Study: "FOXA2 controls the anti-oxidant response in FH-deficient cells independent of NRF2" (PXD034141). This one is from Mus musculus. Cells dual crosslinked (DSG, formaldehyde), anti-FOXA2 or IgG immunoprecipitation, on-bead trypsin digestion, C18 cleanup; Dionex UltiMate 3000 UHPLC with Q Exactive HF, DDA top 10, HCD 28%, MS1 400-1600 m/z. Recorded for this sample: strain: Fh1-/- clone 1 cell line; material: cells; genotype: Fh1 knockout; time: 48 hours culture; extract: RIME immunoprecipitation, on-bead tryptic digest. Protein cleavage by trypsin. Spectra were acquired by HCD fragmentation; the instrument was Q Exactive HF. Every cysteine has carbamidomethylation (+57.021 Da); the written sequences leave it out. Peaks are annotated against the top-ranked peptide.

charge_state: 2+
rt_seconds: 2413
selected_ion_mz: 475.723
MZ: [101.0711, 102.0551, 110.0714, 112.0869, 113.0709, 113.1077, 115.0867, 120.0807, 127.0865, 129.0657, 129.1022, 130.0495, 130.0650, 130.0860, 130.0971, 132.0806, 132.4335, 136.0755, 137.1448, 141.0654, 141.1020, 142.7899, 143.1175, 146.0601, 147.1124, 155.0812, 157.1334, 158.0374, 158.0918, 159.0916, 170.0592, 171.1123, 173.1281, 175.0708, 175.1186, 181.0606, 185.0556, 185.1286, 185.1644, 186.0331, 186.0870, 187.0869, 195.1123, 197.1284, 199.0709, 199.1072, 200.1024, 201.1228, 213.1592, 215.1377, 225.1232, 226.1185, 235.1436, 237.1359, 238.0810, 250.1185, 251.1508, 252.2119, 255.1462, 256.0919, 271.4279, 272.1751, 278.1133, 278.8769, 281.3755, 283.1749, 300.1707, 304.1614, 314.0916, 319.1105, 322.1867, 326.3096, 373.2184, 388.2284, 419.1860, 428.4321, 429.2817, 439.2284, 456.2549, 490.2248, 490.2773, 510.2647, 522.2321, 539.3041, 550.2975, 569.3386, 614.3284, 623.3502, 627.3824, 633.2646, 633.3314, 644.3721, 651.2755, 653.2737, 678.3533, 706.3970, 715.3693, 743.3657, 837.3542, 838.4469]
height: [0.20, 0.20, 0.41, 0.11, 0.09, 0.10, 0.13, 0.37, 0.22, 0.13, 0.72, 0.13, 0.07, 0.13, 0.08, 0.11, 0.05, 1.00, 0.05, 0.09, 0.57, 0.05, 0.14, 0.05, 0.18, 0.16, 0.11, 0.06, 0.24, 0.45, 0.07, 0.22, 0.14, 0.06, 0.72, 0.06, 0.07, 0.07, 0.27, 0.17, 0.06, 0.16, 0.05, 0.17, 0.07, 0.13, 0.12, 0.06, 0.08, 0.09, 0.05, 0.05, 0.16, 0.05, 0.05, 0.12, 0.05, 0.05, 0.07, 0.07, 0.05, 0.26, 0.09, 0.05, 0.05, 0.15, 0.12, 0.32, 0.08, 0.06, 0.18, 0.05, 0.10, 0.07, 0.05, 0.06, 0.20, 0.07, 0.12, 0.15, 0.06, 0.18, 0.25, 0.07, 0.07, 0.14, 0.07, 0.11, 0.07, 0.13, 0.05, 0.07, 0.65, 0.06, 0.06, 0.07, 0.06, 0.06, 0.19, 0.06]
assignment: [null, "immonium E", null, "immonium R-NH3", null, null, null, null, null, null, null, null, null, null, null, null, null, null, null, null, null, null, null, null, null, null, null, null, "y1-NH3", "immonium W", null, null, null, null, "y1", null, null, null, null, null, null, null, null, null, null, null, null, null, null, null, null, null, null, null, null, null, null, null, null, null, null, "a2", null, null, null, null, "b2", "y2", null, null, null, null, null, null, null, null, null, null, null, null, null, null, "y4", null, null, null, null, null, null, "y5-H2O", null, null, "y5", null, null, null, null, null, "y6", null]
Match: LWESMER
How sure: 95%
Modifications: none | Share of listed intensity explained: 25% | Bond coverage: 5 of 6 | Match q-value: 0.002 | Source protein: Pleckstrin homology-like domain family B member 1 (Phldb1, Q6PDH0) | Residues: 680-686 | Species: Mus musculus | Order taken from the database: S4-M5